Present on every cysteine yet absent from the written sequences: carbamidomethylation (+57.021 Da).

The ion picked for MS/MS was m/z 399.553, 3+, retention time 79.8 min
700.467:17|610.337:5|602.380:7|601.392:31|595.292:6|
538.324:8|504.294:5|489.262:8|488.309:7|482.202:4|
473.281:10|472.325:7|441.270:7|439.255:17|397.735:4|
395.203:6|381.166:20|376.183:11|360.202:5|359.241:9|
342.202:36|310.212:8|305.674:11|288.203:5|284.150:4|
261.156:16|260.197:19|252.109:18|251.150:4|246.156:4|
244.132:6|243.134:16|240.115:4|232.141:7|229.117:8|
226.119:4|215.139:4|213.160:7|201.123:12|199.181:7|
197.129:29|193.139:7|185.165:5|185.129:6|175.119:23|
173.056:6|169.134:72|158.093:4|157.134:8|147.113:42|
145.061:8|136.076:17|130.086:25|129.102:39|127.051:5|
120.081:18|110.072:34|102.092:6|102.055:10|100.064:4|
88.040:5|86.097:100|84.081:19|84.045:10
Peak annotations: 86.097 -> immonium L/I | 147.113 -> y1 | 129.102 -> y1-H2O | 342.202 -> int(LID) | 110.072 -> immonium H | 130.086 -> y1-NH3 | 381.166 -> b3-H2O | 84.081 -> immonium K-NH3 | 252.109 -> b2 | 120.081 -> immonium F | 261.156 -> y2 | 376.183 -> y3 | 538.324 -> int(PVLID) | 489.262 -> y4 | 310.212 -> int(PVL) | 441.270 -> int(VLID) | 244.132 -> y2-NH3 | 595.292 -> b5 | 88.040 -> immonium D
Peptide candidates:
* HNFPVLIDNK (confidence 99%)
Elemental formula: C55H85N15O15
Monoisotopic mass: 1195.6350 Da
Share of listed intensity explained: 48%
Bond coverage: 6 of 9
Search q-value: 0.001
Protein: NADAR domain-containing protein (CELE_F40F8.11, Q0G828)
Position in protein: 242-251
Taxon: Caenorhabditis elegans
Residues the ladder does not order: H1-N2, F3-V5

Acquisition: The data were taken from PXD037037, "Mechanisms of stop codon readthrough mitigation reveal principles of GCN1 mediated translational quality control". Organisms in this study: Caenorhabditis elegans and Homo sapiens. Proteolysis was carried out with trypsin. The instrument in this experiment was Q Exactive HF; ions were fragmented by HCD.